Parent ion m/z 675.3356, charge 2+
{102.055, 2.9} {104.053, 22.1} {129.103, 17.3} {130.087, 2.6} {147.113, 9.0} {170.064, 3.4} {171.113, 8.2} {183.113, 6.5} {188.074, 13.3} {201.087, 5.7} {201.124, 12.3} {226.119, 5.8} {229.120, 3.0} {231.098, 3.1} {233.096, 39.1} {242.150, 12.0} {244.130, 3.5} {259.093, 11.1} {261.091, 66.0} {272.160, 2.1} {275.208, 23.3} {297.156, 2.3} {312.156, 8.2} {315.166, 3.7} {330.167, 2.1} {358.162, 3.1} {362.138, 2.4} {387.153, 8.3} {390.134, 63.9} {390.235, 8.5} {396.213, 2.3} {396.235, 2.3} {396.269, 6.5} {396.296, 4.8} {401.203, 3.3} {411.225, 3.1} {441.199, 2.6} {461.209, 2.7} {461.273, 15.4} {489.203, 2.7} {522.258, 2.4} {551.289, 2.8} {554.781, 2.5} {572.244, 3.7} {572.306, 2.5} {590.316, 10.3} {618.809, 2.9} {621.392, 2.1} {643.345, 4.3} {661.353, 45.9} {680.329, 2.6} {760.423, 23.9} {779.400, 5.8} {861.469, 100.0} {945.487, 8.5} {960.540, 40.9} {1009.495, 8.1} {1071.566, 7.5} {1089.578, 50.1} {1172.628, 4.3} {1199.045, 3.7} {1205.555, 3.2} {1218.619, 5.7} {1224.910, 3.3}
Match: MEEVTVAEADKK
Match probability: 99%
Also possible: none
Mods: none | Elemental formula: C56H96N14O22S | Calculated mass: 1348.6544 Da | Matched intensity: 86% | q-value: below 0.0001 | Neutral mass: 1348.657 Da | Order not fixed by the main ion series: none
Peak assignments:
y1: 147.113
y2: 275.208
y3: 390.235
y4: 461.273
y5: 590.316
y6: 661.353
y7: 760.423
y8: 861.469
y9: 960.540
y10: 1089.578
y11: 1218.619
b2: 261.091
b3: 390.134
b4: 489.203
y1-H2O: 129.103
y1-NH3: 130.087
y5-H2O: 572.306
y6-H2O: 643.345
y10-H2O: 1071.566
b5-H2O: 572.244
a2: 233.096
a3: 362.138
a4: 461.209
internal VA: 171.113
internal VT-H2O: 183.113
internal AE: 201.087
internal VT: 201.124
internal EV: 229.120
internal EE-CO: 231.098
internal DK: 244.130
internal EE: 259.093
internal TVA: 272.160
internal EVT-H2O: 312.156
internal ADK: 315.166
internal EVT: 330.167
internal EEV: 358.162
internal AEAD: 387.153
internal TVAE: 401.203
E immonium: 102.055
M immonium: 104.053

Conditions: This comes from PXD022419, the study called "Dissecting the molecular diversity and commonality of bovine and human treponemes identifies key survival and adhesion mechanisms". Recorded for this sample: organism: Treponema phagedenis; material: cell pellet. Peptides were generated by digestion with trypsin. Tandem mass spectra were obtained on Q Exactive.